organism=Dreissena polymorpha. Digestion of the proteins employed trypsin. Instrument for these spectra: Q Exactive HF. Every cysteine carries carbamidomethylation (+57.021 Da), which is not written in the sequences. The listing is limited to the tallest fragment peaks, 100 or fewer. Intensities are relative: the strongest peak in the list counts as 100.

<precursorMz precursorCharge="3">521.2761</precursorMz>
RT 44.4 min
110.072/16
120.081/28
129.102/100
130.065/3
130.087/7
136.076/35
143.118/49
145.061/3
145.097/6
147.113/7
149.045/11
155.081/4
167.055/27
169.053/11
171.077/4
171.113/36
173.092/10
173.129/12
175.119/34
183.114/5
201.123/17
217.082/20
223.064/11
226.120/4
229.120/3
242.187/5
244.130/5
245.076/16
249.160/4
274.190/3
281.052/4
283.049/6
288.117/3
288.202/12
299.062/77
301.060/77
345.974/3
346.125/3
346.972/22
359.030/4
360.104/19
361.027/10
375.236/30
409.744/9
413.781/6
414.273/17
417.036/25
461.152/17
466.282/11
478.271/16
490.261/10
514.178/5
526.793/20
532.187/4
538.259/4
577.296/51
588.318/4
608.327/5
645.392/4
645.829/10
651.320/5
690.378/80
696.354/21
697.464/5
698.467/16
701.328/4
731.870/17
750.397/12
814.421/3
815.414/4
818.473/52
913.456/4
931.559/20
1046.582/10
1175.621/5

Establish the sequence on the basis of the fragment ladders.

Precursor record: m/z 521.2761 | charge 3+ | neutral mass 1560.806 Da.

From the C-terminus, the y series, with water plus one proton (19.018) as its origin:
y1 175.119: +156.101 = R
y2 274.190: +99.071 = V
y3 375.236: +101.046 = T
y4 490.261: +115.025 = D
y5 577.296: +87.035 = S
y6 690.378: +113.082 = L/I
y7 818.473: +128.095 = K
y8 931.559: +113.086 = L/I
y9 1046.582: +115.023 = D
y10 1175.621: +129.039 = E
Mass difference, last y ion to MH+: 386.19 = a stretch of undetermined residues

What the steps support is [386.19]EDLKLSDTVR; they leave the rest open. Leu and Ile weigh the same, so both are written L.

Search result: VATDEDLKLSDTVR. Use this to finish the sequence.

386.19 = VATD (calculated 386.180)
The whole peptide comes to 1560.800 Da, against 1560.806 measured.

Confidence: confident
Peak assignments: 143.118 a2, 171.113 b2, 175.119 y1, 274.190 y2, 288.117 internal ATD, 346.125 internal TDE, 360.104 internal DED, 375.236 y3, 409.744 y7++, 461.152 internal TDED, 466.282 y8++, 490.261 y4, 577.296 y5, 588.318 y10++, 645.829 y11++, 690.378 y6, 696.354 y12++, 731.870 y13++, 818.473 y7, 931.559 y8, 1046.582 y9, 1175.621 y10